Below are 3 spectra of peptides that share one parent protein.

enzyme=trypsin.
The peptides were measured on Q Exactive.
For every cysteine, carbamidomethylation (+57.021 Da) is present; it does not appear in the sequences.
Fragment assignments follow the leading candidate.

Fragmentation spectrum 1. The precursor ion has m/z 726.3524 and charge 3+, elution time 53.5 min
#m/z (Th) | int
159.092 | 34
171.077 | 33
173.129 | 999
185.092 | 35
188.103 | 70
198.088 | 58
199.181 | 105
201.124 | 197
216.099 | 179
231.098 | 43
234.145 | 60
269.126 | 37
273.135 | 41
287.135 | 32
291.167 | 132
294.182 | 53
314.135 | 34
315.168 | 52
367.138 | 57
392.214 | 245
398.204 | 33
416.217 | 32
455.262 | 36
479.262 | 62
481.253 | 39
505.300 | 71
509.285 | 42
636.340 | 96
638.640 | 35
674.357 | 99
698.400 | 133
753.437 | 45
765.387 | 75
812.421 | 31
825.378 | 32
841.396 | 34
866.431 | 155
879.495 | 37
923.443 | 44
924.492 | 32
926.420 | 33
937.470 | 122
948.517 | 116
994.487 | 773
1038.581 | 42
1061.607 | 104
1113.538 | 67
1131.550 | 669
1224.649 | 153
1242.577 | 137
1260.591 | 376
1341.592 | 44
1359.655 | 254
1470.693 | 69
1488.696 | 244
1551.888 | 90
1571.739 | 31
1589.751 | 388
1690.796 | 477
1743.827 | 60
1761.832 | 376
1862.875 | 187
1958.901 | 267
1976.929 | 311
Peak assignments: y2 +SK = 234.145, y3 +G = 291.167, y4 +T = 392.214, y5 +L = 505.300, y6 +M = 636.340, y7 +E = 765.387, y8 +T = 866.431, y9 +A = 937.470, y10 +G = 994.487, y11 +H = 1131.550, y12 +E = 1260.591, y13 +V = 1359.655, y14 +E = 1488.696, y15 +T = 1589.751, y16 +T = 1690.796, y17 +A = 1761.832, y18 +T = 1862.875, y19 +N = 1976.929, b2 +SI = 201.124, b3 +N = 315.168, b4 +T = 416.217, y11-H2O = 1113.538, y12-H2O = 1242.577, y14-H2O = 1470.693, y15-H2O = 1571.739, y17-H2O = 1743.827, y19-H2O = 1958.901, b4-H2O = 398.204, a2 = 173.129, internal NT-CO = 188.103, internal NT-H2O = 198.088, internal NT = 216.099, internal TE = 231.098, internal NTA-H2O = 269.126, internal NTA = 287.135
Assignment: SINTATTEVEHGATEMLTGSK (0.99)

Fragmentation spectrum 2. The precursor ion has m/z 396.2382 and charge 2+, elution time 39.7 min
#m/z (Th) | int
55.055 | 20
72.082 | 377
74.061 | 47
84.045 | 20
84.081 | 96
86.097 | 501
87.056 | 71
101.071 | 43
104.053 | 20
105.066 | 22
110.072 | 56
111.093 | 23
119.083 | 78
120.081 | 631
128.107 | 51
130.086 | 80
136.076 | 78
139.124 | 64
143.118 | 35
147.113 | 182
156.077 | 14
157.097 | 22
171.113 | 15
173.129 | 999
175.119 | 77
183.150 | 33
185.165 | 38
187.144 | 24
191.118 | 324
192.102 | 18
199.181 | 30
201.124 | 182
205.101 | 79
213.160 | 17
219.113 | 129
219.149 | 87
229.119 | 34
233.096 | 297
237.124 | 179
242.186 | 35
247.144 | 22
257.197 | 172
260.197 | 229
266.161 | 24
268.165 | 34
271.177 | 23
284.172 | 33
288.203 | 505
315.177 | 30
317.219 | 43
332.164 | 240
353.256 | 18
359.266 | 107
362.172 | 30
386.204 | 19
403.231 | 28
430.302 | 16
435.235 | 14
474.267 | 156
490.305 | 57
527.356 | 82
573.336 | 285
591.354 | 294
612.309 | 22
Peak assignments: y1 +K = 147.113, y2 +L = 260.197, y3 +V = 359.266, y4 +M = 490.305, y5 +T = 591.354, b2 +SI = 201.124, y1-NH3 = 130.086, y2-H2O = 242.186, a2 = 173.129, internal VL-CO = 185.165, internal TM-CO = 205.101, internal VL = 213.160, internal TM = 233.096, internal TMV = 332.164, imm. V = 72.082, imm. T = 74.061, imm. K-NH3 = 84.081, imm. L/I = 86.097, imm. M = 104.053
Assignment: SITMVLK (0.99)

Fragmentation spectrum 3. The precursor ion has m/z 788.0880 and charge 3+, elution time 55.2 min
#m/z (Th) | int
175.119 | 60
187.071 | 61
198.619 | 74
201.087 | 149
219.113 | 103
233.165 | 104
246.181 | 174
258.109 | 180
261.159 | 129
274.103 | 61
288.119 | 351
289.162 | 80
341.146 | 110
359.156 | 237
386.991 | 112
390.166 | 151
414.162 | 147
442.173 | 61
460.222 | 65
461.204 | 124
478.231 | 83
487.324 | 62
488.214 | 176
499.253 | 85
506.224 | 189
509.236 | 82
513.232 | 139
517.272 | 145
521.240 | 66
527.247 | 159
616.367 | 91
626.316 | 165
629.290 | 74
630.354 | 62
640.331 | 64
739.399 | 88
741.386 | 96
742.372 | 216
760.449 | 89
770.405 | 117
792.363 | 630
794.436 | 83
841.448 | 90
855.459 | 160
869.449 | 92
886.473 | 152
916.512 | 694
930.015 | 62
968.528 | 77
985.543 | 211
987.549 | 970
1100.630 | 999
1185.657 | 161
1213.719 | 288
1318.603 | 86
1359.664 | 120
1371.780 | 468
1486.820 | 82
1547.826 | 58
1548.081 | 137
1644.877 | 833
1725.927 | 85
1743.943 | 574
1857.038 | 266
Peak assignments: y2 +VK = 246.181, y4 +QI = 487.324, y5 +E = 616.367, y8 +GKD = 916.512, y9 +A = 987.549, y10 +I = 1100.630, y11 +I = 1213.719, y13 +GT = 1371.780, y14 +D = 1486.820, y15++ +T = 794.436, y16 +G = 1644.877, y17 +V = 1743.943, y18 +I = 1857.038, b3 +TGE = 288.119, b4 +A = 359.156, b5 +F = 506.224, y17-H2O = 1725.927, b4-H2O = 341.146, b5-H2O = 488.214, a5 = 478.231, internal GE = 187.071, internal EA = 201.087, internal AF = 219.113, internal FI-CO = 233.165, internal EQ = 258.109, internal FI = 261.159, internal GTD = 274.103
Assignment: TGEAFIVGTDGTIIAGKDEQIVK (0.99)

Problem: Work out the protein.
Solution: HAMP domain protein (FUT82_10815, A0A0B7GWJ1, Treponema phagedenis).

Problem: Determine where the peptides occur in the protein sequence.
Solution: TGEAFIVGTDGTIIAGKDEQIVK (197-219), SITMVLK (560-566), SINTATTEVEHGATEMLTGSK (623-643).

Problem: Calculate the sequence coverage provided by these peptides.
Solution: 51 of 703 residues (7%).